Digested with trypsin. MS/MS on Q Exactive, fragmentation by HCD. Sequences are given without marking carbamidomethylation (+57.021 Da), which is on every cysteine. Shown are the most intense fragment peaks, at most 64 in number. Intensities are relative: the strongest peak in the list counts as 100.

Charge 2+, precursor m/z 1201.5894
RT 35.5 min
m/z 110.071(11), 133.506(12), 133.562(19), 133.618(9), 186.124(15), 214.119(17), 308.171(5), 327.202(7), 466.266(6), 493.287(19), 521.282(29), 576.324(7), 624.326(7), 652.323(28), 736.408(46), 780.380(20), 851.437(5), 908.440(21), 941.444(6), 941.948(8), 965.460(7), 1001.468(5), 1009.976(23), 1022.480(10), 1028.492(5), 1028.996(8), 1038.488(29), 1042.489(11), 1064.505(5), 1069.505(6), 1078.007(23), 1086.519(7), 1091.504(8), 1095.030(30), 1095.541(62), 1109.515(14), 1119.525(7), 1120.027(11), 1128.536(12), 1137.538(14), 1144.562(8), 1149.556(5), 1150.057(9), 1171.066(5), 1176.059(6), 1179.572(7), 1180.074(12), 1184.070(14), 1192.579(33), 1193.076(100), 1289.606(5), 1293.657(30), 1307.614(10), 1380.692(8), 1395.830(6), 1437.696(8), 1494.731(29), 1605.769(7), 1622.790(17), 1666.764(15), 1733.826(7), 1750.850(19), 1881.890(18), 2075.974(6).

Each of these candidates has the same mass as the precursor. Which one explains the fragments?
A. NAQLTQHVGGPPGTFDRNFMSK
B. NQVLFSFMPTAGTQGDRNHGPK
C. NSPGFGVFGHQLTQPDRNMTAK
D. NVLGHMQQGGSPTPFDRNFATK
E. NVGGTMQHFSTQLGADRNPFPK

Answer: D, NVLGHMQQGGSPTPFDRNFATK.

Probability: 99%
Labelled peaks: precursor-NH3^2 (1193.076), y20^2+i (1095.541), y6 (736.408), precursor-H2O^2 (1192.579), y11 (1293.657), y20^2 (1095.030), y19^2 (1038.488), b5 (521.282), y14 (1494.731), b6 (652.323), b20^2 (1078.007), y18^2 (1009.976), b8 (908.440), b7 (780.380), a5 (493.287), y16 (1750.850), y17 (1881.890), y15 (1622.790), b2 (214.119), a2 (186.124), b16 (1666.764), b11 (1109.515), b21^2 (1128.536), Imm-H (110.071), b21-NH3^2 (1120.027), b19^2 (1042.489), b10 (1022.480), b13 (1307.614), y17^2+i (941.948), y12 (1380.692), b11-H2O (1091.504), y21^2 (1144.562), y20-NH3^2 (1086.519), b9 (965.460), y15-NH3 (1605.769), a6 (624.326), b21-H2O^2 (1119.525), y16-NH3 (1733.826), b3 (327.202), y10-NH3 (1179.572), y19 (2075.974), y17^2 (941.444), y4 (466.266), b20-NH3^2 (1069.505), y7 (851.437), b13-H2O (1289.606), y18-NH3^2 (1001.468), LGH internal (308.171)